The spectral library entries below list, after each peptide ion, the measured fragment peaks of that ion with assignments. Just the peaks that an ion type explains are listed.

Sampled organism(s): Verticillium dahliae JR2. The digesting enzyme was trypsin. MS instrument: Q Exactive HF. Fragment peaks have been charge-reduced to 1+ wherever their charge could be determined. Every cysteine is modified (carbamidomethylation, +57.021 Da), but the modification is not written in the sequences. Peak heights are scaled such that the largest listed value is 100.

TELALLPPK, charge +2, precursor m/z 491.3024
70.07 13 immonium P
74.06 9 a1
84.05 7 immonium E-H2O
84.08 12 immonium K-NH3
86.10 100 immonium L/I
102.06 5 immonium E
129.10 26 y1-H2O
130.09 5 y1-NH3
147.11 10 y1
157.13 5 int(LA-CO)
183.15 3 int(LP-CO)
185.13 5 int(LA)
195.11 3 int(PP)
199.18 46 int(LL-CO)
203.10 44 a2
211.14 2 int(LP)
226.16 1 y2-H2O
227.18 10 int(LL)
231.10 42 b2
244.17 16 y2
298.21 6 int(LAL)
323.21 3 y3-H2O
341.22 87 y3
344.18 6 b3
395.27 1 int(ALLP)
397.21 1 b4-H2O
415.22 3 b4
454.30 7 y4
567.38 3 y5
638.42 11 y6
751.51 16 y7
Confidence in the match: 99%

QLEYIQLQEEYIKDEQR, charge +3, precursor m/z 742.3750
175.12 21 y1
214.15 61 a2
215.14 3 int(LE-CO)
224.14 24 b2-H2O
225.12 35 b2-NH3
240.10 3 int(QE-H2O)
242.15 60 b2
243.13 6 int(LE)
249.16 23 int(YI-CO)
258.11 11 int(QE)
265.12 10 int(EY-CO)
277.15 9 int(YI)
293.11 26 int(EY)
303.18 46 y2
353.18 23 b3-H2O
354.16 54 b3-NH3
370.21 6 int(QLQ)
371.19 26 b3
373.17 3 int(KDE)
387.15 3 int(QEE)
388.19 8 int(LEY-H2O)
405.21 11 int(YIQ)
406.20 9 int(LEY)
432.22 36 y3
516.24 16 b4-H2O
517.23 31 b4-NH3
534.25 11 b4
547.25 46 y4
596.28 3 y9-H2O(2+)
629.33 20 b5-H2O
630.32 9 b5-NH3
647.34 5 b5
675.34 62 y5
757.39 22 b6-H2O
788.43 45 y6
870.46 17 b7-H2O
951.49 55 y7
998.53 9 b8-H2O
1080.53 38 y8
1191.55 6 y9-H2O
1209.57 71 y9
1256.61 11 b10-H2O
1319.61 38 y10-H2O
1337.63 64 y10
1450.72 77 y11
1561.75 100 y12-NH3
1578.77 50 y12
1691.86 51 y13
1854.92 33 y14
1983.95 29 y15
Confidence in the match: 99%

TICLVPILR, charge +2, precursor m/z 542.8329
86.10 30 immonium L/I
133.04 21 immonium C(cam)
175.12 14 y1
187.14 100 a2
215.14 21 b2
246.13 17 int(IC-CO)
274.12 19 int(IC)
288.20 4 y2
373.19 6 int(CLV)
375.17 11 b3
481.32 4 y4-NH3
498.34 56 y4
597.41 26 y5
710.49 23 y6
870.52 69 y7
Confidence in the match: 99%

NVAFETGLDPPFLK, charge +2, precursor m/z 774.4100
120.08 6 immonium F
129.10 1 y1-H2O
130.09 2 y1-NH3
147.11 2 y1
186.12 38 a2
191.12 5 int(AF-CO)
197.09 2 b2-NH3
213.09 1 int(DP)
214.12 34 b2
219.11 4 int(AF)
245.13 1 int(PF)
257.16 2 a3
260.20 2 y2
267.15 2 b3-H2O
268.13 3 b3-NH3
277.12 2 int(FE)
285.16 24 b3
342.18 2 int(PPF)
348.15 1 int(AFE)
387.19 2 int(TGLD)
407.26 2 y3
432.22 2 b4
455.27 4 int(PPFL)
457.21 1 int(DPPF)
504.32 4 y4
601.37 100 y5
829.48 1 y7
886.50 6 y8
987.55 9 y9
1116.59 5 y10
1263.66 6 y11
1334.70 5 y12
Confidence in the match: 99%

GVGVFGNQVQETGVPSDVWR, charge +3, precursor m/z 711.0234
157.10 3 b2
159.09 4 immonium W
175.12 4 y1
185.09 1 int(PS)
200.14 1 int(QV-CO)
214.12 4 b3
228.13 2 int(QV)
258.11 2 int(QE)
285.19 6 a4
300.12 2 int(PSD)
313.19 4 b4
447.20 1 int(FGNQ)
460.27 10 y3
575.30 5 y4
662.33 11 y5
741.37 2 b8-H2O
742.36 6 b8-NH3
759.38 100 b8
841.43 2 b9-NH3
858.45 7 b9
915.47 12 y8
986.51 2 b10
1016.52 5 y9
1127.54 2 y10-H2O
1145.56 3 y10
1198.59 1 b12-H2O
1255.61 2 b13-H2O
1256.59 2 b13-NH3
1273.61 4 b13
Confidence in the match: 99%